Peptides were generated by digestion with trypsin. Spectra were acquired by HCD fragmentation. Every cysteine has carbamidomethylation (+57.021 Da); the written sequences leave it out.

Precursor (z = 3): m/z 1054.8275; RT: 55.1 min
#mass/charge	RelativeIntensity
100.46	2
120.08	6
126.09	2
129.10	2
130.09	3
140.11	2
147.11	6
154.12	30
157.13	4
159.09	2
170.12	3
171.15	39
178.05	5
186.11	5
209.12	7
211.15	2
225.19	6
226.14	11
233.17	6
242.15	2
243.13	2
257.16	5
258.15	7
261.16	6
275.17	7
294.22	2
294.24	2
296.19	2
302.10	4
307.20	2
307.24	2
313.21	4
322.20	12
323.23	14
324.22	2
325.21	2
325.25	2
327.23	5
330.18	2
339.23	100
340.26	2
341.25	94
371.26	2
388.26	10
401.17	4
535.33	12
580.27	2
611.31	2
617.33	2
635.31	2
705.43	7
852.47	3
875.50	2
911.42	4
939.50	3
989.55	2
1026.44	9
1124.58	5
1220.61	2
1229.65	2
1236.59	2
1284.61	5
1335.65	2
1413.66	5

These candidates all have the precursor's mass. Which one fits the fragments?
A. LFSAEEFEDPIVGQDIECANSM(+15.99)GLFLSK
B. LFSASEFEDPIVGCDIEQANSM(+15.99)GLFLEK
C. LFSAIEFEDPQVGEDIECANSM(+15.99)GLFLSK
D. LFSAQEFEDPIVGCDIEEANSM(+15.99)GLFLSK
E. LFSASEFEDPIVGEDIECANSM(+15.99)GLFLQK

LFSASEFEDPIVGEDIECANSM(+15.99)GLFLQK, candidate E. The number of matched b and y ions is 2 for A, 7 for B, 2 for C, 2 for D and 16 for E.

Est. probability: 99%
Ions assigned: 120.08 is immonium F, 129.10 is y1-H2O, 130.09 is y1-NH3, 147.11 is y1, 233.17 is a2, 257.16 is y2-H2O, 258.15 is y2-NH3, 261.16 is b2, 275.17 is y2, 302.10 is internal GED, 330.18 is b3-H2O, 388.26 is y3, 401.17 is internal VGED, 535.33 is y4, 611.31 is internal PIVGED, 635.31 is b6, 705.43 is y6, 852.47 is y7, 875.50 is y8-CH4SO, 911.42 is b8, 939.50 is y8, 989.55 is y9-CH4SO, 1026.44 is b9, 1124.58 is y10, 1220.61 is y11-CH4SO, 1236.59 is b11, 1284.61 is y11, 1335.65 is b12, 1413.66 is y12